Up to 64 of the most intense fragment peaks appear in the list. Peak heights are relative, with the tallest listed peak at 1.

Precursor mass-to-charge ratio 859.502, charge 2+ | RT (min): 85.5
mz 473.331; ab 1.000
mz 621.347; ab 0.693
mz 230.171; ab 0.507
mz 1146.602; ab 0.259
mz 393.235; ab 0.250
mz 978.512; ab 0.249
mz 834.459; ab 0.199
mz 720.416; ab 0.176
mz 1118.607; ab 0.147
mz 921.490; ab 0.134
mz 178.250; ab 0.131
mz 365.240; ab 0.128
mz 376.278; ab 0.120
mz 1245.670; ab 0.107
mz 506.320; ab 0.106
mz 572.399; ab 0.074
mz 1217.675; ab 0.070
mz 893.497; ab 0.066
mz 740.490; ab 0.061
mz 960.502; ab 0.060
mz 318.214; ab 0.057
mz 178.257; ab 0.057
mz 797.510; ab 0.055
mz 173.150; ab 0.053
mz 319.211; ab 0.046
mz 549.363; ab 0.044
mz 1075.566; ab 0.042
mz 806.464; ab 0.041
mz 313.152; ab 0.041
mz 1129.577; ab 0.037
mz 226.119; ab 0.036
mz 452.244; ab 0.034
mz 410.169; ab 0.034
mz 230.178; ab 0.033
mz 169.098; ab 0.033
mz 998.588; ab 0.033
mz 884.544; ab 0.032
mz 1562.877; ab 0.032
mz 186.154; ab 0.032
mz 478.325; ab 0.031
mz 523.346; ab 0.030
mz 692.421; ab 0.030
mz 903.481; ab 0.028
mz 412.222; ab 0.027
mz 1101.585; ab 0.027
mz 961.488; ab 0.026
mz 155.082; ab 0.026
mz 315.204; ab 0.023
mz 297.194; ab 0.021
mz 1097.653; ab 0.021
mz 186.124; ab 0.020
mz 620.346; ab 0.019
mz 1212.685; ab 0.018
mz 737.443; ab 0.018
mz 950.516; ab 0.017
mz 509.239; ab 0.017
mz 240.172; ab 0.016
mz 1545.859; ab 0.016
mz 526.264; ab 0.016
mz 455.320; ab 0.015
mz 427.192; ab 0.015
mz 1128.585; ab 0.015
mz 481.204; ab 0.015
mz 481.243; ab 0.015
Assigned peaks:
376.278 y1
473.331 y2
572.399 y3
740.490 y5
797.510 y6
884.544 y7
998.588 y8
1097.653 y9
1212.685 y10
393.235 b1
506.320 b2
621.347 b3
720.416 b4
834.459 b5
921.490 b6
978.512 b7
1075.566 b8
1146.602 b9
1245.670 b10
455.320 y2-H2O
903.481 b6-H2O
960.502 b7-H2O
961.488 b7-NH3
1128.585 b9-H2O
1129.577 b9-NH3
365.240 a1
478.325 a2
692.421 a4
806.464 a5
893.497 a6
950.516 a7
1118.607 a9
1217.675 a10
155.082 internal GP
169.098 internal PA
226.119 internal GPA
313.152 internal SGPA
230.171 cleaved tag
Candidate: (+229.16)-YLDVNSGPAVPK(+229.16) (confident, 99%)
Share of listed intensity explained: 85% | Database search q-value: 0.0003 | Source protein: Dihydropteroate synthase DHPS (Dhaf_2792, B8FX97) | Location: 41-52 | Observed mass: 1716.989 Da | Peptide ends: one end was not made by the enzyme | Stretches of unproven order: none

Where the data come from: The sample is from Desulfitobacterium hafniense DCB-2. Recorded for this sample: strain: DCB-2; material: cells; extract: OFF-Gel peptide fraction; fraction: 06. The sample was digested using trypsin. Data were collected with HCD fragmentation on Orbitrap Fusion Lumos.